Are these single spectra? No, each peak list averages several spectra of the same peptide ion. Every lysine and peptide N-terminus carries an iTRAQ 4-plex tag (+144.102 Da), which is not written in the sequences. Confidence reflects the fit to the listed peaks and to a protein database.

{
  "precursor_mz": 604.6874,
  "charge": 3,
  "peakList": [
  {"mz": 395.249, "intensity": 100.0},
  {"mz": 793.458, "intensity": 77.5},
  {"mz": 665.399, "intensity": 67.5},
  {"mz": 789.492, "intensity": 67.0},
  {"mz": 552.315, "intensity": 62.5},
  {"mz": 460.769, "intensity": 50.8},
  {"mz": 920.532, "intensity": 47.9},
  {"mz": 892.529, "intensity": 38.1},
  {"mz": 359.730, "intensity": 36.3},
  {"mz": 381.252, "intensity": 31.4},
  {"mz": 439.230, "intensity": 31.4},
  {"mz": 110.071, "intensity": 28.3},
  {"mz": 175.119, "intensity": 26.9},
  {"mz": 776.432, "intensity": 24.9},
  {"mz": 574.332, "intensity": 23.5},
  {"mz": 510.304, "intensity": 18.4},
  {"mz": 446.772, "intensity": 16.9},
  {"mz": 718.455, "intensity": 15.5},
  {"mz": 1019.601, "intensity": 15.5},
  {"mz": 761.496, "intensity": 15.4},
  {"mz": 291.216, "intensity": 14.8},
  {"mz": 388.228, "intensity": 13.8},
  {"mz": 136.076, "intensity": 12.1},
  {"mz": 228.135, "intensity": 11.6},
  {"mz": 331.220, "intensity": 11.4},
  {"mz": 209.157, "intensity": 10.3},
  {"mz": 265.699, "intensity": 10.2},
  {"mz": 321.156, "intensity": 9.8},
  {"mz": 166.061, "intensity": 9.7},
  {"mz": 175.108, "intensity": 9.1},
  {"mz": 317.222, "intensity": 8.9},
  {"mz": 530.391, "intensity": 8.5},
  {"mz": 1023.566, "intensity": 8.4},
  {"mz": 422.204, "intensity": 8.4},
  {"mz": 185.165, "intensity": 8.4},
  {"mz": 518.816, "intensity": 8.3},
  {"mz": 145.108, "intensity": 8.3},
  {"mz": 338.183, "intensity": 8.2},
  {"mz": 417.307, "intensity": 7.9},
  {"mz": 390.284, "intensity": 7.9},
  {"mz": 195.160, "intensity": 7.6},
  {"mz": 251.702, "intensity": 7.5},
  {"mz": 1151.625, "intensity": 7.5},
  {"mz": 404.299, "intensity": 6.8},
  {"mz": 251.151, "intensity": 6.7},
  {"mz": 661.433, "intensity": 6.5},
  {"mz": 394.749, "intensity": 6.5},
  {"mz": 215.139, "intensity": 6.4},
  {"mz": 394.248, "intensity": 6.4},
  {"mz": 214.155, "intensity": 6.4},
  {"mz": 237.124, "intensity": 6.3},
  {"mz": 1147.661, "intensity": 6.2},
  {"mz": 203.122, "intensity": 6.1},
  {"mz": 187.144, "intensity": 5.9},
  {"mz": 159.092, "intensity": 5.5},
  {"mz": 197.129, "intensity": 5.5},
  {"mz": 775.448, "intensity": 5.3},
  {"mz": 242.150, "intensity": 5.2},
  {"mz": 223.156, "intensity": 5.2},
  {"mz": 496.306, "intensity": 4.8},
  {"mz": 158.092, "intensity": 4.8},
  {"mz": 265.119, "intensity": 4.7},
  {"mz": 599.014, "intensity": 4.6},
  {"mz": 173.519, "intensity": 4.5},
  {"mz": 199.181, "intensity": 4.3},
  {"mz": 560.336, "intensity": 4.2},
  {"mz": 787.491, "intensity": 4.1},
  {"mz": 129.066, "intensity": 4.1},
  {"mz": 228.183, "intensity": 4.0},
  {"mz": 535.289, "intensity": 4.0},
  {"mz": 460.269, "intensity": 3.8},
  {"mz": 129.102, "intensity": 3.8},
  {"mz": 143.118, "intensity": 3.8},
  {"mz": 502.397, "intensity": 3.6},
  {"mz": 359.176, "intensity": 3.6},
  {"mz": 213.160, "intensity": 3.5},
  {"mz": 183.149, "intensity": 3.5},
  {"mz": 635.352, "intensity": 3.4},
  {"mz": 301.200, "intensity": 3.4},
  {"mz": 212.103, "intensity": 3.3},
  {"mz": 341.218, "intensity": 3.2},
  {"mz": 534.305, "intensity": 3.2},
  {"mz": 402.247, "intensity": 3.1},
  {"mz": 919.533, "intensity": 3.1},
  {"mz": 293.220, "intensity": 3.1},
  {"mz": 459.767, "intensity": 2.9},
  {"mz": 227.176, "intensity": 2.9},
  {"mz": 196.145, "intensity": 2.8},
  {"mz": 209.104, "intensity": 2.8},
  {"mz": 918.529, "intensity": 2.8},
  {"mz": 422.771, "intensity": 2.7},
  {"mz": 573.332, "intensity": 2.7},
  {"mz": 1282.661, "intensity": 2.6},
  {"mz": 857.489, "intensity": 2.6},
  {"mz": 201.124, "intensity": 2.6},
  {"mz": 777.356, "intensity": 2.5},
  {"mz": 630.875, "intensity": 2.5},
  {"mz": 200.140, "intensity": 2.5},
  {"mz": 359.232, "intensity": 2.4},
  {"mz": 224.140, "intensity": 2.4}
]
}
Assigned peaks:
int. GA	129.07
immonium Y	136.08
cleaved tag	145.11
y(1)-NH3	158.09
y(1)	175.12
int. IT-CO	187.14
int. IT-H2O	197.13
int. II-CO	199.18
int. VQ-CO	200.14
b(1)²⁺	209.16
int. QI-CO	214.16
int. IT	215.14
int. II	227.18
int. VQ	228.14
int. TY-CO	237.12
int. QI	242.15
int. TY	265.12
b(2)²⁺	265.70
y(2)-NH3	321.16
b(3)²⁺	331.22
y(2)	338.18
int. VQI	341.22
int. MVQ	359.18
b(4)²⁺	359.73
y(6)-H2O²⁺	388.23
b(5)²⁺	395.25
b(1)	417.31
y(3)-NH3	422.20
y(3)	439.23
y(7)²⁺	446.77
b(6)²⁺	460.77
a(2)	502.40
b(7)²⁺	510.30
b(2)	530.39
y(4)-H2O	534.31
y(4)-NH3	535.29
y(4)	552.32
b(8)²⁺	574.33
prec-NH3³⁺	599.01
b(9)²⁺	630.88
b(3)	661.43
y(5)	665.40
b(4)	718.46
a(5)	761.50
y(6)-H2O	775.45
y(6)-NH3	776.43
b(5)	789.49
y(6)	793.46
y(7)	892.53
b(6)	920.53
b(7)	1019.60
y(8)	1023.57
b(8)	1147.66
y(10)	1151.63
y(11)	1282.66
Match: KIMGAMVQIITYR
Chance of being right: 99%
Also possible: -
Modified residues: only the fixed ones
Monoisotopic mass: 1811.0405 Da
Backbone bonds with an ion: 12 of 12
Order not shown by the fragments: none

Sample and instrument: The sample derives from Plasmodium falciparum. Fragmentation was done with HCD.